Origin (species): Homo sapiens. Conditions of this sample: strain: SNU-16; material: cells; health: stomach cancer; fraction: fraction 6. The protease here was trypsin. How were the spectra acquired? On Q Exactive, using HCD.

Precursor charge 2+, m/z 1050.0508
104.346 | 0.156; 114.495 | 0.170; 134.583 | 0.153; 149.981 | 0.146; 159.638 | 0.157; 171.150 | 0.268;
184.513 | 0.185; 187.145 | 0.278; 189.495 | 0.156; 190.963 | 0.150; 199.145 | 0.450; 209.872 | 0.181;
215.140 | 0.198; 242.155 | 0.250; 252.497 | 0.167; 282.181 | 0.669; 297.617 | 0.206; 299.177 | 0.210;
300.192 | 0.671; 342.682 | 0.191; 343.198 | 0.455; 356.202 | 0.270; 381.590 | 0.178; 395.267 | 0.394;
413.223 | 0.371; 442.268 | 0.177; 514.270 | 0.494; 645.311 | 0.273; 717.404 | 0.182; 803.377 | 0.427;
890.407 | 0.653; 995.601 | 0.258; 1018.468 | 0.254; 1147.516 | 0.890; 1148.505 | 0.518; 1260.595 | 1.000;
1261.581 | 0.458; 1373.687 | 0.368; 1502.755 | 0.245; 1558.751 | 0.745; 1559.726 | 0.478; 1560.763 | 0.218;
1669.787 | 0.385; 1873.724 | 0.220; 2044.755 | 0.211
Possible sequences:
1. VVTLQGQIIEQSGTMTGGGSK[Label:13C(6)15N(2)]	99%
Mods: a heavy SILAC label on K21 | Share of listed intensity explained: 67% | Backbone bonds with an ion: 15 of 20 | Organism: Homo sapiens | Order taken from the database: L4-Q5, G6-Q7, G13-T14, S20-K21
Assigned peaks:
104.346 | 0.156 [none]; 114.495 | 0.170 [none]; 134.583 | 0.153 [none]; 149.981 | 0.146 [none]; 159.638 | 0.157 [none]; 171.150 | 0.268 [a(2)];
184.513 | 0.185 [none]; 187.145 | 0.278 [int(TL-CO)]; 189.495 | 0.156 [none]; 190.963 | 0.150 [none]; 199.145 | 0.450 [b(2)]; 209.872 | 0.181 [none];
215.140 | 0.198 [int(TL)]; 242.155 | 0.250 [y(2)]; 252.497 | 0.167 [none]; 282.181 | 0.669 [b(3)-H2O]; 297.617 | 0.206 [none]; 299.177 | 0.210 [y(3)];
300.192 | 0.671 [b(3)]; 342.682 | 0.191 [none]; 343.198 | 0.455 [int(TLQ)]; 356.202 | 0.270 [y(4)]; 381.590 | 0.178 [none]; 395.267 | 0.394 [b(4)-H2O];
413.223 | 0.371 [y(5)]; 442.268 | 0.177 [int(VTLQ)]; 514.270 | 0.494 [y(6)]; 645.311 | 0.273 [y(7)]; 717.404 | 0.182 [none]; 803.377 | 0.427 [y(9)];
890.407 | 0.653 [y(10)]; 995.601 | 0.258 [none]; 1018.468 | 0.254 [y(11)]; 1147.516 | 0.890 [y(12)]; 1148.505 | 0.518 [none]; 1260.595 | 1.000 [y(13)];
1261.581 | 0.458 [none]; 1373.687 | 0.368 [y(14)]; 1502.755 | 0.245 [none]; 1558.751 | 0.745 [y(16)]; 1559.726 | 0.478 [none]; 1560.763 | 0.218 [none];
1669.787 | 0.385 [y(17)-NH3]; 1873.724 | 0.220 [none]; 2044.755 | 0.211 [none]